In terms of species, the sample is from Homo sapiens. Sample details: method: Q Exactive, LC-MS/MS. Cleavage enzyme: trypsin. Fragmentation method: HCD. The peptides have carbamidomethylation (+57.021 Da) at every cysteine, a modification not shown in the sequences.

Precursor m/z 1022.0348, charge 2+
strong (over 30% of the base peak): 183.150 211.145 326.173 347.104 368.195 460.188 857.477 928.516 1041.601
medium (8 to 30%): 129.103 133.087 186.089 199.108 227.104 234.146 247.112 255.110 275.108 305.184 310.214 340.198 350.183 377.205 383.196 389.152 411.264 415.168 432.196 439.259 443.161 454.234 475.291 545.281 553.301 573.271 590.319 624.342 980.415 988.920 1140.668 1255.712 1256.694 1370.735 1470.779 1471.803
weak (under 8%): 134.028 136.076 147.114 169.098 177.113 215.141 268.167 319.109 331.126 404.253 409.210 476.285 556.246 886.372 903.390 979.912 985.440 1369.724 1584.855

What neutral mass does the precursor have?
Subtract 1.00728 from the m/z and multiply the result by 2: 2042.055 Da.

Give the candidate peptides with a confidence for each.
AN(deam)CIITNDVLAPAVDAVASK, probability 99%

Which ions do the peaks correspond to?
mz,ion
147.11,y1
234.15,y2
305.18,y3
404.25,y4
475.29,y5
590.32,y6
857.48,y9
928.52,y10
1041.60,y11
1140.67,y12
1470.78,y15
347.10,b3
460.19,b4
573.27,b5
903.39,b8
129.10,y1-H2O
443.16,b4-NH3
556.25,b5-NH3
886.37,b8-NH3
985.44,b9-NH3
319.11,a3
432.20,a4
545.28,a5
169.10,internal AP
215.14,internal IT
268.17,internal PAV
331.13,internal TND
383.20,internal PAVD
389.15,internal N(deam)CI
454.23,internal PAVDA
553.30,internal PAVDAV

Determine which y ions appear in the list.
y1, y2, y3, y4, y5, y6, y9, y10, y11, y12 and y15.

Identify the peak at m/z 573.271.
m/z 573.271 is identified as b5, representing the first 5 residues (ANCII), charge 1+.

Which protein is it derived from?
Acyl-coenzyme A synthetase ACSM3, mitochondrial (ACSM3, Q53FZ2), residues 168 to 187.

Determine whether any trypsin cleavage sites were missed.
The peptide contains none.